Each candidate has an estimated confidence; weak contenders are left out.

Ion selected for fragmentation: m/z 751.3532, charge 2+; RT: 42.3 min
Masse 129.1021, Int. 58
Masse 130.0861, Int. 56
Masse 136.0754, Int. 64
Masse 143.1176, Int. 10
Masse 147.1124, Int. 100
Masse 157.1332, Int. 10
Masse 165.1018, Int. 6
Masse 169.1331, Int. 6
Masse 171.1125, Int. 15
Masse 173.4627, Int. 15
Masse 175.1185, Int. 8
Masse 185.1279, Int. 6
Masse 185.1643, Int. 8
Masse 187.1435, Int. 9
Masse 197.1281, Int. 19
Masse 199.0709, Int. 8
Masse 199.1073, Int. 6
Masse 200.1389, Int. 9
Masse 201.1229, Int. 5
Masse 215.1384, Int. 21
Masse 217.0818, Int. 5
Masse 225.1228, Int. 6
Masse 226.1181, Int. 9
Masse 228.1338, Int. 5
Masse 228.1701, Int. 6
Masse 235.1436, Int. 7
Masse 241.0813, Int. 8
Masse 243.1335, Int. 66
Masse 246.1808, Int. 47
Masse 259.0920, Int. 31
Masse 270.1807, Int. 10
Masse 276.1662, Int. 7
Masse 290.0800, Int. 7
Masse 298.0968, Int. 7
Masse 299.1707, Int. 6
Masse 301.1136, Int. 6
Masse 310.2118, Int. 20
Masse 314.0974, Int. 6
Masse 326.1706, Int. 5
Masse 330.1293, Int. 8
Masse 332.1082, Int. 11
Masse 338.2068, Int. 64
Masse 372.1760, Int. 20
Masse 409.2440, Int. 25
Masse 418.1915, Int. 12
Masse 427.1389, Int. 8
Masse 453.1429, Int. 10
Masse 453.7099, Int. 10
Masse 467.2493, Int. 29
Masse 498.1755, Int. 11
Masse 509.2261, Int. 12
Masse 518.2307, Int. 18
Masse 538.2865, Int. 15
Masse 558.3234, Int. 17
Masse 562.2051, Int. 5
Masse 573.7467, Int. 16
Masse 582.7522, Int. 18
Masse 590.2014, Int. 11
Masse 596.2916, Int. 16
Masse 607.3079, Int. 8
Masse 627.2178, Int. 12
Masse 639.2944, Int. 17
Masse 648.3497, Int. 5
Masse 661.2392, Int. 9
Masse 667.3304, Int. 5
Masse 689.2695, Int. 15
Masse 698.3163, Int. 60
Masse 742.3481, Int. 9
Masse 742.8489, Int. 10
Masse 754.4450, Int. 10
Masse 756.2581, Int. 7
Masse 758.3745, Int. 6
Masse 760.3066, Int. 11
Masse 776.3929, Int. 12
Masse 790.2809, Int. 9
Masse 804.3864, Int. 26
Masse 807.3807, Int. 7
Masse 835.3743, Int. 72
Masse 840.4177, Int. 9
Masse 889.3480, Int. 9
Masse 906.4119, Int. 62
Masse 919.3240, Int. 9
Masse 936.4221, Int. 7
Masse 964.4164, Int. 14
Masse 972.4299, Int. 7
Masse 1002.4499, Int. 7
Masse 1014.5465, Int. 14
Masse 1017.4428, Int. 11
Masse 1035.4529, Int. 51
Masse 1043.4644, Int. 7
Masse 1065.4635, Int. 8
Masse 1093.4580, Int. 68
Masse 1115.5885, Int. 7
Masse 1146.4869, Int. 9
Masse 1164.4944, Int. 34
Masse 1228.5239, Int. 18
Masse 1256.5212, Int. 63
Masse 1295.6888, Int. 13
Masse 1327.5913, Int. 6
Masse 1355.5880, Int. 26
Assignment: (pyro)-QLLEEAHC(cam)EYVK (almost certain, 99%)
Molecular formula: C66H100N16O22S
Theoretical neutral mass: 1500.6919 Da
Precursor error: -0.0 ppm
Intensity explained: 78%
Cleavages seen: 10 of 11
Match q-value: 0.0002
Peaks accounted for:
ion	m/z
y1-H2O	129.10
y1-NH3	130.09
Y immonium	136.08
y1	147.11
a2	197.13
int(LE-CO)	215.14
b2	225.12
y2-H2O	228.17
int(EE-H2O)	241.08
int(LE)	243.13
y2	246.18
int(EE)	259.09
int(C(cam)E)	290.08
int(HC(cam))	298.10
a3	310.21
int(EEA)	330.13
b3	338.21
int(LEE)	372.18
y3	409.24
y6++	418.19
int(HC(cam)E)	427.14
int(C(cam)EY)	453.14
y7++	453.71
b4	467.25
int(EAHC(cam))	498.18
y8-H2O++	509.23
y8++	518.23
y4	538.29
y9-H2O++	573.75
y9++	582.75
int(HC(cam)EY)	590.20
b5	596.29
y10++	639.29
b6	667.33
y5	698.32
p-H2O++	742.35
p-H2O++ isotope	742.85
a7	776.39
b7	804.39
y6	835.37
y7	906.41
a8	936.42
b8	964.42
y8-H2O	1017.44
y8	1035.45
a9	1065.46
b9	1093.46
y9-H2O	1146.49
y9	1164.49
a10	1228.52
b10	1256.52
a11	1327.59
b11	1355.59

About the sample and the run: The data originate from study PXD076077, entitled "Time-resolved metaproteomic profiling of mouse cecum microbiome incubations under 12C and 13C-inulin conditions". The digest was prepared with trypsin. The fragmentation method was HCD, and the measurements were made on Orbitrap Fusion.